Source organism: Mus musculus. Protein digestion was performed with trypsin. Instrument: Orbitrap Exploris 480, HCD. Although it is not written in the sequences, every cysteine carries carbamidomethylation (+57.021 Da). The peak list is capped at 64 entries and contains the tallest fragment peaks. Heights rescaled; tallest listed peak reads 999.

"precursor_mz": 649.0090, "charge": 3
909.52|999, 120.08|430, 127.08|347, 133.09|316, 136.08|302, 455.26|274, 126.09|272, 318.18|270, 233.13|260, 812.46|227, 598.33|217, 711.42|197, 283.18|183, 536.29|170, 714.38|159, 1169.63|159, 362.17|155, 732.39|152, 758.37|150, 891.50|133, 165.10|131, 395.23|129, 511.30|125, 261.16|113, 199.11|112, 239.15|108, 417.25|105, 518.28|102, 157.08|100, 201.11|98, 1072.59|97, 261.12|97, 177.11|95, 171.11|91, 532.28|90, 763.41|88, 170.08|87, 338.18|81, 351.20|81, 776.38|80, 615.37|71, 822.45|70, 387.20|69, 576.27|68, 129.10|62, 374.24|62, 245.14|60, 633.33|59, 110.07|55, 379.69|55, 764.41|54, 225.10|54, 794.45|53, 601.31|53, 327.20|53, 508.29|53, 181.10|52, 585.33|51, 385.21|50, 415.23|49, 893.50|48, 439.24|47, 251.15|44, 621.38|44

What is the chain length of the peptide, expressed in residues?
The peptide is 16 residues long.

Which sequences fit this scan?
FK[Malonyl]VDLSPYPTISHINK, probability 0.99

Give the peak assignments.
mz,ion
909.52,y8
120.08,F immonium
136.08,Y immonium
455.26,y8++
233.13,PY-CO internal
812.46,y7
598.33,y5
711.42,y6
536.29,PTISH internal
1169.63,y10
362.17,b2
758.37,b6-H2O
891.50,y8-H2O
511.30,y4
261.16,y2
199.11,PT internal
1072.59,y9
261.12,PY internal
171.11,PT-CO internal
338.18,ISH internal
776.38,b6
576.27,b4
129.10,y1-H2O
374.24,y3
110.07,H immonium
379.69,b6-H2O++
225.10,SH internal
794.45,y7-H2O
181.10,PT-H2O internal
585.33,y10++
251.15,HI internal

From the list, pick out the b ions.
b2, b4 and b6.

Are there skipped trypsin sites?
Missed sites: 0.

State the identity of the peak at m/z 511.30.
m/z 511.30 corresponds to y4, i.e. the last 4 residues (HINK), charge 1+.